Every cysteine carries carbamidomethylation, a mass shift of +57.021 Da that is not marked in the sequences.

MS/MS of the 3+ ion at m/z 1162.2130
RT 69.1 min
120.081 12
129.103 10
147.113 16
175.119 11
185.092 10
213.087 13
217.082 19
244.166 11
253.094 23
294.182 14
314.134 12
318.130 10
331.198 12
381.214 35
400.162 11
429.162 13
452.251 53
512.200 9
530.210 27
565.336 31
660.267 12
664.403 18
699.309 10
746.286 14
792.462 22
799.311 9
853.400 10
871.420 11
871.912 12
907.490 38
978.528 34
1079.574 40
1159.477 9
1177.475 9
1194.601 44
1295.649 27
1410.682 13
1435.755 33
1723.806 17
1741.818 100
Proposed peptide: [+43.0058]-SGLVTFQAFIDFMSRETTDTDTADQVIASFK (fairly high, 90%)
Modified residues: carbamylation on the N-terminus
Calculated monoisotopic mass: 3483.6504 Da
Explained intensity: 66%
Bond coverage: 14 of 30
From protein: Alpha-actinin-4 (ACTN4, O43707)
Neutral mass: 3483.617 Da
What each peak is: imm F (120.081) | y1-18 (129.103) | y1 (147.113) | int(TD) (217.082) | y2 (294.182) | int(TTD) (318.130) | y3 (381.214) | y4 (452.251) | y5 (565.336) | y6 (664.403) | y7 (792.462) | y8 (907.490) | y9 (978.528) | y10 (1079.574) | y11 (1194.601) | y12 (1295.649) | y13 (1410.682) | y16-18 (1723.806) | y16 (1741.818)

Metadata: Organism(s): Homo sapiens. Recorded for this sample: material: bladder tissue; method: LC-MS/MS, Q Exactive HF. Tandem mass spectra were obtained by HCD.